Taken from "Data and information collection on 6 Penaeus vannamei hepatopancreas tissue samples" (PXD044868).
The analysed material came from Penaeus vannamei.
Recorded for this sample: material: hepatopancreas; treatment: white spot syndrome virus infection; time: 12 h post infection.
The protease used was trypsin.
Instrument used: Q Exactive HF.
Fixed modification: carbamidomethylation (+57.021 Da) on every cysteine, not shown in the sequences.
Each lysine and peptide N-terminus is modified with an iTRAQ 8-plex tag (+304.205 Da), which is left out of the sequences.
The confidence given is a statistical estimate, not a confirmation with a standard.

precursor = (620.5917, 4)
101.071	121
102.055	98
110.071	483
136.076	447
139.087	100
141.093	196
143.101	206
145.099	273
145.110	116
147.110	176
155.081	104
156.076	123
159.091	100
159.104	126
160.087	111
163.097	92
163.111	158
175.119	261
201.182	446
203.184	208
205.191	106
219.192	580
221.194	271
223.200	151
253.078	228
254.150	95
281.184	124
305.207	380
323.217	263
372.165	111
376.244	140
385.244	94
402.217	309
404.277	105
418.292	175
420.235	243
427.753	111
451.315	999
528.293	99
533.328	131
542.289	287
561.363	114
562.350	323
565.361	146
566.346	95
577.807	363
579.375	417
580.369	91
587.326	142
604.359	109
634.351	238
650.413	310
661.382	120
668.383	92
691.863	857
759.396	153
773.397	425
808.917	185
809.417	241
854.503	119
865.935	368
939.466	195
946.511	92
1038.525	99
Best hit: DIQVGEHAIDYANVAQK - 0.99
Modifications: only the fixed ones | Chemical formula: C95[13C]14H175N29[15N]2O34 | Bond coverage: 14 of 16 | Protein's organism: Penaeus vannamei | Neutral mass: 2478.338 Da | Specificity: one end was not made by the enzyme | Order not shown by the fragments: V4-E6
Ions assigned:
101.071	121 [immonium Q]
102.055	98 [immonium E]
110.071	483 [immonium H]
136.076	447 [immonium Y]
139.087	100 [none]
141.093	196 [none]
143.101	206 [none]
145.099	273 [none]
145.110	116 [none]
147.110	176 [none]
155.081	104 [none]
156.076	123 [none]
159.091	100 [none]
159.104	126 [none]
160.087	111 [none]
163.097	92 [none]
163.111	158 [none]
175.119	261 [none]
201.182	446 [none]
203.184	208 [none]
205.191	106 [none]
219.192	580 [none]
221.194	271 [none]
223.200	151 [none]
253.078	228 [none]
254.150	95 [none]
281.184	124 [none]
305.207	380 [none]
323.217	263 [none]
372.165	111 [none]
376.244	140 [none]
385.244	94 [none]
402.217	309 [none]
404.277	105 [none]
418.292	175 [none]
420.235	243 [b1]
427.753	111 [none]
451.315	999 [y1]
528.293	99 [none]
533.328	131 [b2]
542.289	287 [b7++]
561.363	114 [y2-H2O]
562.350	323 [y2-NH3]
565.361	146 [none]
566.346	95 [none]
577.807	363 [b8++]
579.375	417 [y2]
580.369	91 [none]
587.326	142 [none]
604.359	109 [none]
634.351	238 [b9++]
650.413	310 [y3]
661.382	120 [b3]
668.383	92 [none]
691.863	857 [b10++]
759.396	153 [none]
773.397	425 [b11++]
808.917	185 [b12++]
809.417	241 [b12++ iso1]
854.503	119 [none]
865.935	368 [b13++]
939.466	195 [none]
946.511	92 [b6]
1038.525	99 [none]